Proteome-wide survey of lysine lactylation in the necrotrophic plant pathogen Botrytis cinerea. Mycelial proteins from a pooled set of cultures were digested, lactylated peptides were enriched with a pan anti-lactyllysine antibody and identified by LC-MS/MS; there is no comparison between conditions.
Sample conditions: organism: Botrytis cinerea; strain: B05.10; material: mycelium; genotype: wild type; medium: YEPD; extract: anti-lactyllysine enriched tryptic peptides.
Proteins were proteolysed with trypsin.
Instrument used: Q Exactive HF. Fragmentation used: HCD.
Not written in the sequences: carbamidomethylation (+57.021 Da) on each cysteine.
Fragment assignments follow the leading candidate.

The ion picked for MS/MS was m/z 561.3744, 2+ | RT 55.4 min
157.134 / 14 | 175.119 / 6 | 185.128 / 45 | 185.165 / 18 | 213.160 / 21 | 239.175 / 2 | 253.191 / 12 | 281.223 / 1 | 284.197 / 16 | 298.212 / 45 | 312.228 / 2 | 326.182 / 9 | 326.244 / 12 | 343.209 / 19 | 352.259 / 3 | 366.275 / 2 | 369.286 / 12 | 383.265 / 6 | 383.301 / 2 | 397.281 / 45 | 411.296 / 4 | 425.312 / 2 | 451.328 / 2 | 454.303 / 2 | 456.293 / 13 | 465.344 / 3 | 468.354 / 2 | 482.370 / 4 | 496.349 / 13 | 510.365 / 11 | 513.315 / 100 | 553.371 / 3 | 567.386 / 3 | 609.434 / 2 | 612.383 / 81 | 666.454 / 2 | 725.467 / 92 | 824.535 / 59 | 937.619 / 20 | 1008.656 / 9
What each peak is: 157.134 a(2); 175.119 y(1); 185.128 b(2); 185.165 internal-IV-CO; 213.160 internal-IV; 284.197 internal-AIV; 298.212 b(3); 312.228 internal-VLV; 326.182 y(3)-NH3; 326.244 internal-IVL; 343.209 y(3); 369.286 a(4); 383.265 internal-LVGL; 397.281 b(4); 425.312 internal-IVLV; 456.293 y(4); 482.370 a(5); 510.365 b(5); 513.315 y(5); 609.434 b(6); 612.383 y(6); 666.454 b(7); 725.467 y(7); 824.535 y(8); 937.619 y(9); 1008.656 y(10)
Best match: IAIVLVGLPAR
Probability correct: 0.99
Formula: C53H96N14O12; Calculated mass: 1120.7332 Da; Error: +0.9 ppm; Share of listed intensity explained: 93%; Bonds covered: 9 of 10; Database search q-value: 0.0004; Order not shown by the fragments: P9-A10